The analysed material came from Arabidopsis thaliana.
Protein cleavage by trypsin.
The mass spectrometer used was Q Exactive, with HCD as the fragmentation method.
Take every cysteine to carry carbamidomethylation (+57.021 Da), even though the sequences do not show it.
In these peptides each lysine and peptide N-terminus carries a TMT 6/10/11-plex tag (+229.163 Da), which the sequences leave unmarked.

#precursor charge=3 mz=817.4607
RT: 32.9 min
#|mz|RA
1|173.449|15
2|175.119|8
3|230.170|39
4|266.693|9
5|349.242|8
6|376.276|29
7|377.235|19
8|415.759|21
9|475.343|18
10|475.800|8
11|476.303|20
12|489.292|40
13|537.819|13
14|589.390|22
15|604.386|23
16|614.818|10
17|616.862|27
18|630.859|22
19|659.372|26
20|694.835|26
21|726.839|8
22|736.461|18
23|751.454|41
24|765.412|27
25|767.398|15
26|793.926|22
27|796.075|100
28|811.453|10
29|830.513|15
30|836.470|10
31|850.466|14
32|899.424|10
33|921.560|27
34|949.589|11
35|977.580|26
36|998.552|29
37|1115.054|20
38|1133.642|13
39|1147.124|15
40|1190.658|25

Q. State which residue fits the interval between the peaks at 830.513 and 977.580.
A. Observed 147.067, residue mass 147.068, matched to phenylalanine (F).

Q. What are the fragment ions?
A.
  376.276 y1 +K
  475.343 y2 +V
  604.386 y3 +E
  751.454 y4 +F
  921.560 y6 +GL
  1133.642 y8 +PD
  1190.658 y9 +G
  830.513 b3 +NKE
  415.759 b3^2
  977.580 b4 +F
  489.292 b4^2
  537.819 b5^2 +P
  630.859 b6^2 +W
  659.372 b7^2 +G
  765.412 b9^2 +PD
  793.926 b10^2 +G
  850.466 b11^2 +L
  949.589 a4
  811.453 precursor-H2O^3
  230.170 tag ion

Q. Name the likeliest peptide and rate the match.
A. NKEFPWGPDGLFEVK (prob. 99%)